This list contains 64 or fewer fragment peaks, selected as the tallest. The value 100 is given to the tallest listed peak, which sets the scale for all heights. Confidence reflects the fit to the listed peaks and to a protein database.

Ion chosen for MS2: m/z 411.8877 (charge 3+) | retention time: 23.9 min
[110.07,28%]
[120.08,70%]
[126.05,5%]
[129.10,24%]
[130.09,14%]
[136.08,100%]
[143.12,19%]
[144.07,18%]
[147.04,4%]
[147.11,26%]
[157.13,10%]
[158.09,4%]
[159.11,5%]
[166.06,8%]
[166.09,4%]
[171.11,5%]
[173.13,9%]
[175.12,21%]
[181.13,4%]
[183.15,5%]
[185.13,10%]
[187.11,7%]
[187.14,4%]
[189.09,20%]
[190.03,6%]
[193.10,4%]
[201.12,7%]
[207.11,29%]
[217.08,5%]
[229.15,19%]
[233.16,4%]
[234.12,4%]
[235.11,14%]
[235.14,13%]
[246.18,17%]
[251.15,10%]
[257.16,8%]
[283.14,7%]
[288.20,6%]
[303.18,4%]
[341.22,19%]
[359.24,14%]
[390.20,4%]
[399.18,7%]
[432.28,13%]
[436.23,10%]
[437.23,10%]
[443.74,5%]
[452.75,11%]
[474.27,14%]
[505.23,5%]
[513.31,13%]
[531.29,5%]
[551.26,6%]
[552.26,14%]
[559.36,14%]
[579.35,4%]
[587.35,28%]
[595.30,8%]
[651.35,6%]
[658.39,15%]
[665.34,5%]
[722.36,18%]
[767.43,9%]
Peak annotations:
| m/z | ion |
|---|---|
| 147.11 | y1 +K |
| 246.18 | y2 +V |
| 173.13 | y3^2 +V |
| 432.28 | y4 +S |
| 579.35 | y5 +F |
| 767.43 | y7 +ST |
| 452.75 | y8^2 +H |
| 217.08 | b2 +DT |
| 129.10 | y1-H2O |
| 130.09 | y1-NH3 |
| 229.15 | y2-NH3 |
| 443.74 | y8-H2O^2 |
| 189.09 | a2 |
| 110.07 | imm. H |
| 120.08 | imm. F |
Leading candidate: DTIHSTFSVVK [0.99]
Formula: C55H88N14O18 | Calculated mass: 1232.6401 Da | Share of listed intensity explained: 32% | Bonds covered: 8 of 10 | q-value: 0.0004

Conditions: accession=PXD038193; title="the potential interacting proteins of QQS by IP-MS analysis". Sample organism: Arabidopsis thaliana. The sample: material: anthers; time: flower stage 12-15; genotype: wild type; extract: anti-FLAG immunoprecipitation. Proteins were subjected to digestion with trypsin. The instrument was LTQ, and the fragmentation method was HCD.